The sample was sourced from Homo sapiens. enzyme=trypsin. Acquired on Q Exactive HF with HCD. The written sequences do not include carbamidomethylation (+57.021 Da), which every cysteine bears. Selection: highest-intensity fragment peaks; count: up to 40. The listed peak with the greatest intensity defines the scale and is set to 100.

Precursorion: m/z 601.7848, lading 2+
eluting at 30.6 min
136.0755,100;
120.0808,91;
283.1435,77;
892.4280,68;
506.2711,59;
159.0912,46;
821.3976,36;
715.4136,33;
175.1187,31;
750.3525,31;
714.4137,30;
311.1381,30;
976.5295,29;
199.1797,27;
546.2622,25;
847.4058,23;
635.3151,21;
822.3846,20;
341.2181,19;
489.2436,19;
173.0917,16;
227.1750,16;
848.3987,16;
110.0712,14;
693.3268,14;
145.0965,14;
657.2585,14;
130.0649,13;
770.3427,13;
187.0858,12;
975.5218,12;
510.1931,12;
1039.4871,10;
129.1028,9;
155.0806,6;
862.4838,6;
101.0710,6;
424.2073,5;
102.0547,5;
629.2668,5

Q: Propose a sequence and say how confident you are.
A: YFAWEPSFR
P(correct): 99%

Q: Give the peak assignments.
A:
  102.05 imm(E)
  120.08 imm(F)
  136.08 imm(Y)
  159.09 imm(W)
  175.12 y1
  283.14 a2
  311.14 b2
  489.24 y4-NH3
  506.27 y4
  635.32 y5
  821.40 y6
  892.43 y7
  1039.49 y8

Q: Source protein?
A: ATP-binding cassette sub-family C member 2 (ABCC2, Q92887), residues 514 to 522.

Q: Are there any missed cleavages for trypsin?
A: No site was missed.